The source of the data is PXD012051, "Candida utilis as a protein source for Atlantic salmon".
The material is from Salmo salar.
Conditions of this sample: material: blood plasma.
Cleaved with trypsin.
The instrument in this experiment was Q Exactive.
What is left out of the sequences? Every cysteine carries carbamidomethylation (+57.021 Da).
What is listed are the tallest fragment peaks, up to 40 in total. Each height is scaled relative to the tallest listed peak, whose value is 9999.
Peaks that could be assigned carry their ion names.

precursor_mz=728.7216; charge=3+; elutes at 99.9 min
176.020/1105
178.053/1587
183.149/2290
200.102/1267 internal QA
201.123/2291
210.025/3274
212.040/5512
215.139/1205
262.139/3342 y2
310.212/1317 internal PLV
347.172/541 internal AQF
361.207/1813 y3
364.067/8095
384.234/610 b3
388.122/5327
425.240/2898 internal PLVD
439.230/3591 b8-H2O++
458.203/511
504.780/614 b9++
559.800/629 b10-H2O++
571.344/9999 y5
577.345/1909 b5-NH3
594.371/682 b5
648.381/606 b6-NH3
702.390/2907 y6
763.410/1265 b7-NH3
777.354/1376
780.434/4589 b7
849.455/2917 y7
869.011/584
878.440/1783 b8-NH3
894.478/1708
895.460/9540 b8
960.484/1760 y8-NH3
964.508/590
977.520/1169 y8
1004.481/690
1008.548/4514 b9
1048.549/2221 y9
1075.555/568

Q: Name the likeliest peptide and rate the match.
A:
  QVRPIADN[Deamidated]LQAQFMPLVDK: confident

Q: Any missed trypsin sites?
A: The peptide contains none.

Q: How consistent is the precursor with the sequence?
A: Calc. m/z 728.7209, error +1.0 ppm.